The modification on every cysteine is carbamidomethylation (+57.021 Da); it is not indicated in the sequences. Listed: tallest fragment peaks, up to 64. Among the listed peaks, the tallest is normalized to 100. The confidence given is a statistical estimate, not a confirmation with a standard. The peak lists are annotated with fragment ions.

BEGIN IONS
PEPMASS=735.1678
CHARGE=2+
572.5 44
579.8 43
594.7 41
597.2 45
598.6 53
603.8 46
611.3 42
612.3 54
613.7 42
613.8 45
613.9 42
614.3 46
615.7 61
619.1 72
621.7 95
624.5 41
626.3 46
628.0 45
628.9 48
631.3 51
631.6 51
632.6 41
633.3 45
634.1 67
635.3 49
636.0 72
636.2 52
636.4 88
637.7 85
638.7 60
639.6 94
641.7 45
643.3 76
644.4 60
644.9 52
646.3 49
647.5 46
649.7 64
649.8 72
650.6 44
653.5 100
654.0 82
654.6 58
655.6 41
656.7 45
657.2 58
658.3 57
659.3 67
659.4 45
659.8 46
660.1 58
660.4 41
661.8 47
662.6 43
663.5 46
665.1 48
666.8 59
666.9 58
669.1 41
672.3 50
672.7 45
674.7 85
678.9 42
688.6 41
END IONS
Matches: no reliable match

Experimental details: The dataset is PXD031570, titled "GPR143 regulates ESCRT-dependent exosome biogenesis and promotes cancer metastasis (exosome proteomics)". Sample from Homo sapiens. Sample details: strain: MCF7; material: exosomes. These spectra were measured on Q Exactive. Low-resolution MS/MS; allow 0.5 m/z on fragment masses.